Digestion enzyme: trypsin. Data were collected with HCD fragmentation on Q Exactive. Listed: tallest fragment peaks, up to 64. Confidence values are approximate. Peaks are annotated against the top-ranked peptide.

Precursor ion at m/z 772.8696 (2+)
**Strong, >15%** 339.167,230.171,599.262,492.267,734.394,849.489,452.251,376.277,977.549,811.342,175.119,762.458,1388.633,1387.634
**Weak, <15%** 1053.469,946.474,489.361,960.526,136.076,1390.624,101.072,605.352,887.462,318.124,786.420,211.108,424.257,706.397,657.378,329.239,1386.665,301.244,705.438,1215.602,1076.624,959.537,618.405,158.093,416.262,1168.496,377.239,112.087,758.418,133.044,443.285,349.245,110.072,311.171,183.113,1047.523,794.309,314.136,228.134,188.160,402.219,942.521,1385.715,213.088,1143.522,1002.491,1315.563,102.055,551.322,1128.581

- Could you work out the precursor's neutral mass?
  First m/z − 1.00728, then × 2: 1543.725 Da.

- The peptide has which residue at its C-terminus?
  R (arginine).

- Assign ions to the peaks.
  175.12 y1; 599.26 y4; 811.34 y6; 1053.47 y8; 1168.50 y9; 377.24 b1; 492.27 b2; 605.35 b3; 734.39 b4; 946.47 b6; 1047.52 b7; 158.09 y1-NH3; 318.12 y2-NH3; 794.31 y6-NH3; 349.25 a1; 706.40 a4; 314.14 internal PDT; 102.06 immonium E; 112.09 immonium R-NH3; 133.04 immonium C(cam); 136.08 immonium Y; 230.17 whole tag

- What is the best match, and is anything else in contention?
  (+229.16)-FDLEPDTYC(+57.02)R
Probability correct: 99%
Further peaks fit a co-eluting peptide: (+229.16)-VNVDEVGGEALGR, charge 2, m/z 772.42; its peaks: 416.26 y4; 443.29 b2; 657.38 b4; 758.42 y8; 786.42 b5; 887.46 y9; 1002.49 y10; 1128.58 b9; 1215.60 y12